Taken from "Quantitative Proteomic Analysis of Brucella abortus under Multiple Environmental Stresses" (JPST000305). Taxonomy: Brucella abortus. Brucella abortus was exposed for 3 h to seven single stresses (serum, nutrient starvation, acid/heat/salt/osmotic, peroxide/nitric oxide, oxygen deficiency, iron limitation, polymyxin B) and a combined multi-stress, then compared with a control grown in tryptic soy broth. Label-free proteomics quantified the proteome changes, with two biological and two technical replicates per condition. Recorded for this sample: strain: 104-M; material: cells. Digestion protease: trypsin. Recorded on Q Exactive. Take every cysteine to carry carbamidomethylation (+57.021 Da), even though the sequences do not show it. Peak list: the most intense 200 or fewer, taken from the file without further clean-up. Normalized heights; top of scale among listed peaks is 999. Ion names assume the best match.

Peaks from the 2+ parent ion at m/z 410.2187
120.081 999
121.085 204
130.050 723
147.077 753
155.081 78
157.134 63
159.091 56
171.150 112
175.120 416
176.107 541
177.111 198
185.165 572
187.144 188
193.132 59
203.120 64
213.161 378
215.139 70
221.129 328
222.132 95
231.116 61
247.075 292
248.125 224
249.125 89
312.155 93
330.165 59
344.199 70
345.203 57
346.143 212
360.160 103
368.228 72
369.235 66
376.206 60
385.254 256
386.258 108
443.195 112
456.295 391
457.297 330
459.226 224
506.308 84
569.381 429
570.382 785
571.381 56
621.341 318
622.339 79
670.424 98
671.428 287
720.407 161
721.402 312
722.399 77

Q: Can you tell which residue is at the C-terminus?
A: Glutamine, symbol Q.

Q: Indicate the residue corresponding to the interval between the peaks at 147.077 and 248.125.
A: The peaks are 101.048 apart, matching threonine (T) with residue mass 101.048.

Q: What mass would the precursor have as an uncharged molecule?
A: Taking the proton mass 1.00728 off the m/z and then multiplying by 2 gives 818.423 Da.

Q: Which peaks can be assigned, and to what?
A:
- y1, 147.08
- y2, 248.13
- b2, 213.16
- b3, 344.20
- b4, 459.23
- y1-NH3, 130.05
- a2, 185.17
- int. DLT-H2O, 312.16
- int. DLT, 330.17
- int. VMD, 346.14
- int. MDL, 360.16

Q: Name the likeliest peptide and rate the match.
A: IVMDLTQ
Confidence in the match: 95%
Another precursor seems to contribute: FTIAPLR, 2+, precursor 409.25. Ions: y1 175.12, b2 249.13, y3 385.25, y4 456.30, y5 569.38, y6 670.42